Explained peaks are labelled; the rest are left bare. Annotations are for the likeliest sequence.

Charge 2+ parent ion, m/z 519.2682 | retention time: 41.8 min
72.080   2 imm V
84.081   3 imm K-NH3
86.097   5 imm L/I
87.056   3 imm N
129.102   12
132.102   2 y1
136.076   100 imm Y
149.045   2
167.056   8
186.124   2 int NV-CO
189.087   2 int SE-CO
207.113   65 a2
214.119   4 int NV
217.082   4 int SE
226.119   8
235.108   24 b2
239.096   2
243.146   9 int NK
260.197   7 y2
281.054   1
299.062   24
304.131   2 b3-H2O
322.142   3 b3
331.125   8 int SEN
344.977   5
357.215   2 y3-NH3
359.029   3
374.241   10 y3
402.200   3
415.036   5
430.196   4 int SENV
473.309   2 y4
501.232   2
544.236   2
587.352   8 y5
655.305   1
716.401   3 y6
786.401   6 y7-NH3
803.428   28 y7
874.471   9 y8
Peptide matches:
1. YASENVNKL	high, 99%
Mods: none; Calculated monoisotopic mass: 1036.5189 Da; Precursor error: +2.8 ppm; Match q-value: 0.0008; Neutral mass: 1036.522 Da; Residues the ladder does not order: none

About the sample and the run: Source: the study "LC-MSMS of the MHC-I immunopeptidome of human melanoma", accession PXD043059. Sample species: Homo sapiens. Sample details: extract: MHC class I immunoprecipitated peptides. Enzyme field: none; sample not digested. The spectra were recorded on orbitrap.